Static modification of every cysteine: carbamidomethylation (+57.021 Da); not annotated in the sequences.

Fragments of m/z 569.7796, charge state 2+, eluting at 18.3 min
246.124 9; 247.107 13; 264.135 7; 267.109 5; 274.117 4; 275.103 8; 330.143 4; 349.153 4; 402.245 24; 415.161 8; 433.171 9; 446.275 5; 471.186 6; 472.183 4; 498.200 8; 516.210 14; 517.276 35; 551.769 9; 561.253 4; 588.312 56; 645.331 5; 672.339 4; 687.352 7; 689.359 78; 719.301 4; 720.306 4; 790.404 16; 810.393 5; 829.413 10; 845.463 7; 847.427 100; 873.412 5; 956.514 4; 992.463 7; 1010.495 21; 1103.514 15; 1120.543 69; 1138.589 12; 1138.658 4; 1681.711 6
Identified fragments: 264.135 [a(2)] | 274.117 [b(2)-H2O] | 275.103 [b(2)-NH3] | 349.153 [b(3)] | 402.245 [y(3)] | 433.171 [b(4)-NH3] | 517.276 [y(4)] | 588.312 [y(5)] | 672.339 [y(6)-NH3] | 689.359 [y(6)] | 719.301 [b(7)-H2O] | 790.404 [y(7)] | 829.413 [y(8)-H2O] | 847.427 [y(8)] | 1010.495 [y(9)]
Suggested sequence: QYGTTADLNR - high, 99%
Monoisotopic mass: 1137.5415 Da | Precursor mass error: +2.8 ppm | Explained intensity: 61%

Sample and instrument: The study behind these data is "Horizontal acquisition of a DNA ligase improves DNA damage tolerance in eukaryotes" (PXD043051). Material from Adineta vaga was analysed. Conditions of this sample: material: whole animal soluble protein extract. The protease used was trypsin. Which instrument? timsTOF Pro.